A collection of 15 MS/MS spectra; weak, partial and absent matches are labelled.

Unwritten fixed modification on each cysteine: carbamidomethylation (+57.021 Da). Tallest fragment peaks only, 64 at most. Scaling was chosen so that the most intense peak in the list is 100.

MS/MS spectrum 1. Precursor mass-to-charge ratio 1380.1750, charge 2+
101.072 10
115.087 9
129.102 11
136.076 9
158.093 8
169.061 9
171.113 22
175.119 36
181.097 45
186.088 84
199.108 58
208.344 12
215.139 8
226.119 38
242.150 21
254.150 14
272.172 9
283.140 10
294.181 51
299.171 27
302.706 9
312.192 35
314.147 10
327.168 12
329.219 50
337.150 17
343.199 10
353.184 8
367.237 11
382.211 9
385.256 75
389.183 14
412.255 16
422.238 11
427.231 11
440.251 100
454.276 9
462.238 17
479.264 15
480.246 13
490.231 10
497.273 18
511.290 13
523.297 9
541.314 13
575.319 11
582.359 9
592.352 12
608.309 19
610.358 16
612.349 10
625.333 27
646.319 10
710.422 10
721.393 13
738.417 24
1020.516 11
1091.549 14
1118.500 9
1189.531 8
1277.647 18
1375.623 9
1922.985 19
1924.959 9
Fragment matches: 101.072: imm Q; 136.076: imm Y; 158.093: a2+; 169.061: b2-NH3+; 175.119: y1+; 186.088: b2+; 294.181: IPT-H2O internal; 299.171: b3+; 312.192: IPT internal; 343.199: TLQ internal; 385.256: y3+; 389.183: PQY internal; 440.251: PTLQ internal; 454.276: y4-H3PO4+; 479.264: b5-H2O+; 480.246: b5-NH3+; 490.231: PQYT internal; 497.273: b5+; 541.314: y5-H3PO4+; 582.359: a6+; 592.352: b6-H2O+; 610.358: b6+; 612.349: y6-H3PO4+; 646.319: PQYTGV internal; 710.422: a7+; 721.393: b7-NH3+; 738.417: b7+; 1020.516: y10-H3PO4+; 1091.549: y11-H3PO4+; 1118.500: y10+; 1189.531: y11+; 1277.647: y13-H3PO4+; 1375.623: y13+; 1922.985: y19-H3PO4+
Best hit: ANIPTLQPQYTGVSVASTGYASS[Phospho]PIR picked at isotope +1 [95%]

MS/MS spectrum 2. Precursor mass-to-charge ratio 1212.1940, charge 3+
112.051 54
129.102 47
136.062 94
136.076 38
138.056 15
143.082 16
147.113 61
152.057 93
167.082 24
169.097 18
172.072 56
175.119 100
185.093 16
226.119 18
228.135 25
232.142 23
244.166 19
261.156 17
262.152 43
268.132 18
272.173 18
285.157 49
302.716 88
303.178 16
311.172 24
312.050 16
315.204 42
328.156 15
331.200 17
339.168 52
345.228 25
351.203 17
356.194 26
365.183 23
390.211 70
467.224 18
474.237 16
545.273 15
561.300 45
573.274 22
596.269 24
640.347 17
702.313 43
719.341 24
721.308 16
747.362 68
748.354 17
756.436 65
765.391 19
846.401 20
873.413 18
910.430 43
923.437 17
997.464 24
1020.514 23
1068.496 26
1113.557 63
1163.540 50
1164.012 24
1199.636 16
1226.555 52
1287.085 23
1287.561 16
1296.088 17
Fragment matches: 136.076: imm Y; 172.072: b2+; 175.119: y1+; 232.142: y2+; 268.132: b3-NH3+; 285.157: b3+; 339.168: b4-NH3+; 345.228: y3+; 356.194: b4+; 365.183: y7-H2O++; 561.300: y5+; 573.274: b6-NH3+; 702.313: b7-NH3+; 719.341: b7+; 747.362: y7+; 910.430: y8+; 997.464: y9+; 1068.496: y10+; 1226.555: b12+
Best hit: GNLAYAEPEPPSTSSGPS[Phospho]PSTGQNGTASYGESELGR picked at isotope +2 [30%]; alternatively GNLAYAEPEPPSTSSGPSPS[Phospho]TGQNGTASYGESELGR picked at isotope +2 [10%]; alternatively GNLAYAEPEPPS[Phospho]TSSGPSPSTGQNGTASYGESELGR picked at isotope +2 [10%]; alternatively GNLAYAEPEPPSTSSGPSPST[Phospho]GQNGTASYGESELGR picked at isotope +2 [10%]

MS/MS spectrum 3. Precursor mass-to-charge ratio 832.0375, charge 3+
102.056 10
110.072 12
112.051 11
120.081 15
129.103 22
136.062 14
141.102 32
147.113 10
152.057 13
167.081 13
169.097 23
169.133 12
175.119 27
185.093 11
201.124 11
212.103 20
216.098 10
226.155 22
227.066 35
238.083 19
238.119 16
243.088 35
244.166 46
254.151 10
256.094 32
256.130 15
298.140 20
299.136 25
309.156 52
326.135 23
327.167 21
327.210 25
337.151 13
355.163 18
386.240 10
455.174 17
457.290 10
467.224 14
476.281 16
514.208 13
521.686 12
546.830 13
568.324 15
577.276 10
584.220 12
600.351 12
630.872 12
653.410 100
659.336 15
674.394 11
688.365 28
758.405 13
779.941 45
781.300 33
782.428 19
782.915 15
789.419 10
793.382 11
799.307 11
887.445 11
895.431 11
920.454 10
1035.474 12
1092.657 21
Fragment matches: 175.119: y1+; 226.155: b2+; 476.281: y4+; 577.276: b5+; 688.365: y6+; 789.419: y7+; 920.454: y8+; 1035.474: y9+
Best hit: KPS[Phospho]IAPS[Phospho]TTSTNLDMTPDSLTR picked at isotope +1 [20%]; alternatively KPS[Phospho]IAPSTTS[Phospho]TNLDMTPDSLTR picked at isotope +1 [20%]; alternatively KPS[Phospho]IAPSTTST[Phospho]NLDMTPDSLTR picked at isotope +1 [15%]; alternatively KPS[Phospho]IAPSTT[Phospho]STNLDMTPDSLTR picked at isotope +1 [10%]

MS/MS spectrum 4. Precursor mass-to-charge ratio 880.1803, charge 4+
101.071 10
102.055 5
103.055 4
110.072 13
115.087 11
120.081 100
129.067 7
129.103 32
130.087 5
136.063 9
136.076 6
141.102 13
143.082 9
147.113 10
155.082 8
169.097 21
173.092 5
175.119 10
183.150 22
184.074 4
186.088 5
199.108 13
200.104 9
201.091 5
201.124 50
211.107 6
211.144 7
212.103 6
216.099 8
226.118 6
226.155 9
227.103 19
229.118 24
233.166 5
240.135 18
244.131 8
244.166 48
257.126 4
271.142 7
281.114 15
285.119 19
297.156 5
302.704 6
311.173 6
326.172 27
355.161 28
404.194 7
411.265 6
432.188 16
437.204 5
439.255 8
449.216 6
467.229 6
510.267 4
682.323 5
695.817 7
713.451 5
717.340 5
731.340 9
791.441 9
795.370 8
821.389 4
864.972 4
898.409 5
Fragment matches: 101.071: imm Q; 102.055: imm E; 110.072: imm H; 120.081: imm F; 129.103: y1-H2O+; 130.087: y1-NH3+; 147.113: y1+; 216.099: b2+; 226.155: y2-H2O+; 244.166: y2+; 285.119: b3-H3PO4+; 326.172: PID internal; 355.161: PEQ internal; 411.265: y4-NH3+; 432.188: b4-H3PO4+; 439.255: PIDI internal; 467.229: PNGPT internal; 713.451: y7+; 791.441: y15++; 864.972: y16++; 898.409: b9-H3PO4+
Best hit: TNS[Phospho]FPNGPTPEQPIDIFPAVTHFTDAITALPK picked at isotope +1 [35%]; alternatively TNSFPNGPT[Phospho]PEQPIDIFPAVTHFTDAITALPK picked at isotope +1 [20%]; alternatively TNS[Phospho]FPN[Deamidated]GPTPEQPIDIFPAVTHFTDAITALPK [20%]; alternatively TNS[Phospho]FPNGPTPEQ[Deamidated]PIDIFPAVTHFTDAITALPK [5%]

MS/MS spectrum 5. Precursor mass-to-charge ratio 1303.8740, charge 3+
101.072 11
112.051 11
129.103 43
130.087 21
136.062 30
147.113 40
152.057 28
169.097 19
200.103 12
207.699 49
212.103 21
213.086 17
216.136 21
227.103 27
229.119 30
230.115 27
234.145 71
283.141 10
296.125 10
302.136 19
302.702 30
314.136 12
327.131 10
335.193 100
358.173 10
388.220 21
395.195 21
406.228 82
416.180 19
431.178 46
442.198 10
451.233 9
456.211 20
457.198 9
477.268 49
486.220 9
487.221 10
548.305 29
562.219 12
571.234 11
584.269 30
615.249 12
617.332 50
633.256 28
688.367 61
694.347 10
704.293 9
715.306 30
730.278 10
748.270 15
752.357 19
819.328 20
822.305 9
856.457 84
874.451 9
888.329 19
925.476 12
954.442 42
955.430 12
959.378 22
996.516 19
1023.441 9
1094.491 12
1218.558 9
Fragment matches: 101.072: imm Q; 129.103: y1-H2O+; 130.087: y1-NH3+; 147.113: y1+; 169.097: PA internal; 200.103: AQ internal; 212.103: QT-H2O internal; 216.136: y2-H2O+; 227.103: PE internal; 229.119: VE internal; 230.115: QT internal; 234.145: y2+; 296.125: PES-H2O internal; 302.136: b3+; 314.136: PES internal; 335.193: y3+; 358.173: QTQ internal; 388.220: y4-H2O+; 395.195: PAPE internal; 406.228: y4+; 431.178: b4+; 456.211: PESAA internal; 477.268: y5+; 548.305: y6+; 562.219: b5+; 584.269: PESAAQ internal; 615.249: b6-H2O+; 617.332: y7-H3PO4+; 633.256: b6+; 688.367: y8-H3PO4+; 715.306: y7+; 730.278: b7-H2O+; 819.328: b8+; 856.457: y10-H3PO4+; 959.378: b10-H2O+; 1094.491: y12-H3PO4+
Best hit: SDVEMADASAAQTPAPESAAQTQQTDDAS[Phospho]PAAS[Phospho]AAATSK picked at isotope +1 [60%]; alternatively SDVEMADASAAQT[Phospho]PAPESAAQTQQTDDASPAAS[Phospho]AAATSK picked at isotope +1 [25%]

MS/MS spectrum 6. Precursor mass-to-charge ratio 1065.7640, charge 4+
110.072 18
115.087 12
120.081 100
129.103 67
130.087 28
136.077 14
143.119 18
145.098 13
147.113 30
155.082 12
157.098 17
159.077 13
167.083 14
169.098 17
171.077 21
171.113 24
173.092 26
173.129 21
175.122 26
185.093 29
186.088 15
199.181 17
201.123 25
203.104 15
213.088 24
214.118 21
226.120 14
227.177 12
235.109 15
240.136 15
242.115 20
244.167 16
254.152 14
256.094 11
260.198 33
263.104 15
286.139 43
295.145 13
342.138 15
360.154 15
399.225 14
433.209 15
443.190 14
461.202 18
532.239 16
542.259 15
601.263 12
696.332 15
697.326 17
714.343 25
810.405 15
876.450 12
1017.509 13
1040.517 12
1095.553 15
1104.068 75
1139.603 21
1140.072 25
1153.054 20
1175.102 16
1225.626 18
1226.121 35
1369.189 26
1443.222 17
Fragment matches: nothing assigned
Best hit: unassigned

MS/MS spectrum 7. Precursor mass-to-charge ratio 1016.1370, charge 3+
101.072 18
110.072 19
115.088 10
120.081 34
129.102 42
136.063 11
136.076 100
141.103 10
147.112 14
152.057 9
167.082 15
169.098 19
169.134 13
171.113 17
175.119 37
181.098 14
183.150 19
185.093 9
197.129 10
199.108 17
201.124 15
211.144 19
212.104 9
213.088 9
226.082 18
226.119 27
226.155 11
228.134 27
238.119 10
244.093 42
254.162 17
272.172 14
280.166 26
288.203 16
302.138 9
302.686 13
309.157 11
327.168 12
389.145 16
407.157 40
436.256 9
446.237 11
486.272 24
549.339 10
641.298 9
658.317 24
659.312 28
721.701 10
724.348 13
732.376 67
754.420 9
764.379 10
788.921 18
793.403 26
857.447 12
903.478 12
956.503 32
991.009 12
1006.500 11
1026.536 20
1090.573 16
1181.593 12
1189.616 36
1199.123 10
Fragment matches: 101.072: a1+; 110.072: imm H; 136.076: imm Y; 171.113: PT-CO internal; 175.119: y1+; 181.098: PT-H2O internal; 183.150: IP-CO internal; 199.108: PT internal; 201.124: IS internal; 211.144: IP internal; 226.082: b2-H2O+; 226.119: PQ internal; 244.093: b2+; 254.162: RP internal; 309.157: PTQ-H2O internal; 327.168: PTQ internal; 389.145: b3-H2O+; 407.157: b3+; 724.348: y6+; 732.376: y13++; 788.921: y14++; 857.447: y15++; 956.503: y17++; 991.009: y18-H3PO4++; 1026.536: y19-H3PO4++; 1189.616: y22-H3PO4++
Best hit: QDYYPTQAS[Phospho]PTHIPQSAISRPMYSAR picked at isotope +1 [90%]

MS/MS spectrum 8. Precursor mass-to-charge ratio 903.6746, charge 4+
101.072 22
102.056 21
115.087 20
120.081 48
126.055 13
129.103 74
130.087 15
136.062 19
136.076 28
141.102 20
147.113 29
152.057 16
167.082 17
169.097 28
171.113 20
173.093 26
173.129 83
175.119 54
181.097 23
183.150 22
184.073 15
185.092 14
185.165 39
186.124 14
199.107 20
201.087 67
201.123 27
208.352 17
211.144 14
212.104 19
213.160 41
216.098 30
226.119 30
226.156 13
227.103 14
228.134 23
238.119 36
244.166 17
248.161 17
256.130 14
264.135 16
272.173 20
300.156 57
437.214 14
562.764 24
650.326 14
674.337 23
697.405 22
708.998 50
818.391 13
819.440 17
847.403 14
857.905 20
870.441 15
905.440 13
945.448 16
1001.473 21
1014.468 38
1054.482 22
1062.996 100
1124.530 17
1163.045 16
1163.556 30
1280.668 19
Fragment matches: 101.072: imm Q; 102.056: imm E; 120.081: imm F; 136.076: imm Y; 173.093: a2+; 175.119: y1+; 201.087: b2+; 238.119: PAS-H2O internal; 256.130: PAS internal; 300.156: b3+; 437.214: PPQN internal; 562.764: y9++; 650.326: y5+; 708.998: y18+++; 857.905: y14++; 1014.468: y17++; 1054.482: y18-NH3++; 1062.996: y18++; 1124.530: y9+; 1163.045: y20++; 1163.556: y20++ iso1
Best hit: AEVITS[Phospho]PPQNPASLPPSELQSFDSACRPSYQR picked at isotope +2 [70%]; alternatively AEVIT[Phospho]SPPQNPASLPPSELQSFDSACRPSYQR picked at isotope +2 [15%]

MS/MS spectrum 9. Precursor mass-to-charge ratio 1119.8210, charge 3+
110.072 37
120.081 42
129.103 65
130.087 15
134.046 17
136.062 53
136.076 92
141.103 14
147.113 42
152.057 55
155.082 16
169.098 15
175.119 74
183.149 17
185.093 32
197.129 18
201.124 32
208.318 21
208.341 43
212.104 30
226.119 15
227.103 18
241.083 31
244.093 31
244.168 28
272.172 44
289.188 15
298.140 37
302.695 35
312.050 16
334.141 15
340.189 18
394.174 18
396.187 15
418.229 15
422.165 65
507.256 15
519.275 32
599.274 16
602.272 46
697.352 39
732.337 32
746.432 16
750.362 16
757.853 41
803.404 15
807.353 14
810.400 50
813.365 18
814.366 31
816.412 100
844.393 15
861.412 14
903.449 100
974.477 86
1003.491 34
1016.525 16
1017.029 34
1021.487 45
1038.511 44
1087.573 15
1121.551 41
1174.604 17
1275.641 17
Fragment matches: nothing assigned
Best hit: unknown

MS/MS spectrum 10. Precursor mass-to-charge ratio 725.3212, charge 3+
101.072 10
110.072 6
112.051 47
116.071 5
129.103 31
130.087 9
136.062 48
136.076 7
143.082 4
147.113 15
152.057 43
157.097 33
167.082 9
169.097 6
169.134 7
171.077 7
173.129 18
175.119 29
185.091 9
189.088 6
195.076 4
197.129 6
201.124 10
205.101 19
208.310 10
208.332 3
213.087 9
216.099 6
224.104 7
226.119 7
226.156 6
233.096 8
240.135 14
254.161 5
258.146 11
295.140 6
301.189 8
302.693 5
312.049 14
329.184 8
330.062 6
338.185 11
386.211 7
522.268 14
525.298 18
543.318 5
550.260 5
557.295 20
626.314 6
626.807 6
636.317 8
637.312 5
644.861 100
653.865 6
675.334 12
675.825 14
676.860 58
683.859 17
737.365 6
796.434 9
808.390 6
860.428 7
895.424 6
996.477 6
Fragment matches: 136.076: imm Y; 173.129: a2+; 175.119: y1+; 201.124: b2+; 240.135: b3-H2O+; 258.146: b3+; 301.189: a4+; 329.184: b4+; 338.185: y2+; 522.268: y4+; 636.317: y5+; 737.365: y6+; 808.390: y7+; 895.424: y8+; 996.477: y9+
Best hit: LSGAPDPM[Oxidation]S[Phospho]PGATSATNPSYR picked at isotope +1 [85%]

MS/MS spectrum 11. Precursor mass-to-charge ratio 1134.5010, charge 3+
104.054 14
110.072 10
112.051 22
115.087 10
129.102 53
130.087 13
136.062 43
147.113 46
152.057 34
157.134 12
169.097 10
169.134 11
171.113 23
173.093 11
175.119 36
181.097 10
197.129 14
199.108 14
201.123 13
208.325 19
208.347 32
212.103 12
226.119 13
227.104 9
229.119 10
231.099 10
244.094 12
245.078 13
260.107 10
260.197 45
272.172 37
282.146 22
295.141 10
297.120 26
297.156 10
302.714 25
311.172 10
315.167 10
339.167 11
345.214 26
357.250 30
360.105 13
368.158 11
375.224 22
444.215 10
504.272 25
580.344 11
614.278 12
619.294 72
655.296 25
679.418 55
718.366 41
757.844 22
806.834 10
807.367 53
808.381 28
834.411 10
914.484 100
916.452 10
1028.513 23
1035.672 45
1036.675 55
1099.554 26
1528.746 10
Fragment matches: 104.054: imm M; 129.102: y1-H2O+; 130.087: y1-NH3+; 147.113: y1+; 212.103: b2-CH4SO+; 244.094: GDA internal; 260.197: y2+; 311.172: NPV internal; 360.105: DED internal; 375.224: y3+; 504.272: y4+; 614.278: PTTEAN internal; 619.294: y5+; 655.296: PVVDED internal; 718.366: y6+; 834.411: y16-H3PO4++; 914.484: y8+; 1099.554: y10+
Best hit: M[Oxidation]QGGAATGSGSSVGDAGDLGT[Phospho]PTTEANPVVDEDLK picked at isotope +1 [30%]; alternatively M[Oxidation]QGGAAT[Phospho]GSGSSVGDAGDLGTPTTEANPVVDEDLK picked at isotope +1 [15%]; alternatively M[Oxidation]QGGAATGSGSSVGDAGDLGTPT[Phospho]TEANPVVDEDLK picked at isotope +1 [10%]; alternatively M[Oxidation]QGGAATGSGSSVGDAGDLGTPTT[Phospho]EANPVVDEDLK picked at isotope +1 [10%]

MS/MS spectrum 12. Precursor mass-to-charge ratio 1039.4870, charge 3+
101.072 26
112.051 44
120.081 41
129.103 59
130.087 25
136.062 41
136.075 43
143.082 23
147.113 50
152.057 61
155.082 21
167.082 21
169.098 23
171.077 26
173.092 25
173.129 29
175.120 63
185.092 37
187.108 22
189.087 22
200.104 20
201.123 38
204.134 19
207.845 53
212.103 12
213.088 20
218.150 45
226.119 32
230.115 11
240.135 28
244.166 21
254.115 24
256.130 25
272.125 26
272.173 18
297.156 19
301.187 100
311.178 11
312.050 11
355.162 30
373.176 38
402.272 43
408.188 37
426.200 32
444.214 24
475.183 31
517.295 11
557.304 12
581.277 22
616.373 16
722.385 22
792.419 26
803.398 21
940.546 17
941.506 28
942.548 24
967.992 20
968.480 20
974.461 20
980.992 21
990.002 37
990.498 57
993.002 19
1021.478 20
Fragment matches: 101.072: imm Q; 129.103: y1-H2O+; 130.087: y1-NH3+; 147.113: y1+; 171.077: b2-H2O+; 189.087: b2+; 201.123: y2-NH3+; 218.150: y2+; 272.125: b3-H2O+; 373.176: b4-H2O+; 402.272: y4+; 444.214: b5-H2O+; 517.295: y5+; 616.373: y6+
Best hit: STTTAQTDDLPGRPTSNSSQS[Phospho]TSVVDAIAK picked at isotope +1 [20%]; alternatively STTTAQTDDLPGRPTSNSSQST[Phospho]SVVDAIAK picked at isotope +1 [10%]; alternatively STTTAQTDDLPGRPTSNSS[Phospho]QSTSVVDAIAK picked at isotope +1 [10%]; alternatively STTTAQTDDLPGRPTSNSSQSTS[Phospho]VVDAIAK picked at isotope +1 [10%]

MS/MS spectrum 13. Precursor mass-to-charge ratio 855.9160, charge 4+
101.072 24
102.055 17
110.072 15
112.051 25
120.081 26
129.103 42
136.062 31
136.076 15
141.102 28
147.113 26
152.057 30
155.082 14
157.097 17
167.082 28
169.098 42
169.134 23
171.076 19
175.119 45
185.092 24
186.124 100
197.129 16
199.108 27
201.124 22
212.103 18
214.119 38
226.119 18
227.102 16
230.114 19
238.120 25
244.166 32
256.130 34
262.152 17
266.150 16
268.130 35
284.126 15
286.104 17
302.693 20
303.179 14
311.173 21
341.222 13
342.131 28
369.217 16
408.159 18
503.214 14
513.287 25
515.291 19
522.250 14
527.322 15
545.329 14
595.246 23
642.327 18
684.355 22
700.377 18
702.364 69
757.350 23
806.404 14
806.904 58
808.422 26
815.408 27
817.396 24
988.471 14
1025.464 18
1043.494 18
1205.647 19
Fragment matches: nothing assigned
Best hit: no confident match

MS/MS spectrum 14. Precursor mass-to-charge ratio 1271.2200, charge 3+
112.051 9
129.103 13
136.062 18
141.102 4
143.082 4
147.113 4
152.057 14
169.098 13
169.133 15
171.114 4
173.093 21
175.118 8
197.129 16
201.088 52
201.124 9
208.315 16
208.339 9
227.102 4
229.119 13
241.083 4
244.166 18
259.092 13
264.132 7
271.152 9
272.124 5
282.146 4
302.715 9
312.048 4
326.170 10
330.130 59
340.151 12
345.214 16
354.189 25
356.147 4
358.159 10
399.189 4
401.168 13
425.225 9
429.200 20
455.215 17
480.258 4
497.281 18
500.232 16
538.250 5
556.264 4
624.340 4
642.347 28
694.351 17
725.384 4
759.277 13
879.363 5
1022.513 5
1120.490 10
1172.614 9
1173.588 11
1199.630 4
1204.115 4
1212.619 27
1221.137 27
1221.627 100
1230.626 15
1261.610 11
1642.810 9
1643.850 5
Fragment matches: 129.103: y1-H2O+; 147.113: y1+; 173.093: a2+; 201.088: b2+; 229.119: y4-NH3++; 244.166: y2+; 326.170: PVE internal; 330.130: b3+; 340.151: EEV-H2O internal; 345.214: y3+; 356.147: EEP internal; 358.159: EEV internal; 399.189: ETPA internal; 429.200: b4+; 455.215: PVEE internal; 500.232: b5+; 556.264: PVEET internal; 624.340: y6-H2O+; 642.347: y6+; 725.384: y7-H3PO4+; 1022.513: y10-H3PO4+; 1120.490: y10+
Best hit: AEEVAPVEETPATEEPAAKEEATET[Phospho]PAET[Phospho]PAETPK picked at isotope +2 [55%]; alternatively AEEVAPVEET[Phospho]PATEEPAAKEEATETPAET[Phospho]PAETPK picked at isotope +2 [15%]; alternatively AEEVAPVEETPATEEPAAKEEAT[Phospho]ETPAET[Phospho]PAETPK picked at isotope +2 [15%]

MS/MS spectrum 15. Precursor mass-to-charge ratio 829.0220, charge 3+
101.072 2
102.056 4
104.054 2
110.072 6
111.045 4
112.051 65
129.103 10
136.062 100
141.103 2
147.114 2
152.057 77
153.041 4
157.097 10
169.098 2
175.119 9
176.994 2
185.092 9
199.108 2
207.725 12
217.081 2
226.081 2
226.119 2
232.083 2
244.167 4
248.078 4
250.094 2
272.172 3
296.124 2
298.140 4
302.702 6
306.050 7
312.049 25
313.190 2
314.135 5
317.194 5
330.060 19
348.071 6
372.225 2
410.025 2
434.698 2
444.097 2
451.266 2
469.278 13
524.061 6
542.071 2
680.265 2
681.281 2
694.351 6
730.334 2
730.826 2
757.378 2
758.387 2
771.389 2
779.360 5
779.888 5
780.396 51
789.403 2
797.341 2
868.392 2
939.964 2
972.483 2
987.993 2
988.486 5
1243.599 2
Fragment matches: 101.072: imm Q; 102.056: imm E; 104.054: imm M; 110.072: imm H; 129.103: y1-H2O+; 147.114: y1+; 157.097: y3-H3PO4++; 226.081: b4-NH3++; 244.167: y2+; 313.190: y3-H3PO4+; 434.698: b8++; 680.265: b6-H2O+; 757.378: y7-H3PO4+; 758.387: y7-H3PO4+ iso1; 797.341: b7+; 868.392: b8+; 972.483: y9-H3PO4+
Best hit: HDSQETVAATDMQSQSQTQS[Phospho]PK picked at isotope +1 [60%]

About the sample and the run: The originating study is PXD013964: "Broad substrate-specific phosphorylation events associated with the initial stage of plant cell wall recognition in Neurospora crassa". The sample is from Neurospora crassa. Proteolysis: trypsin. Which instrument? Q Exactive.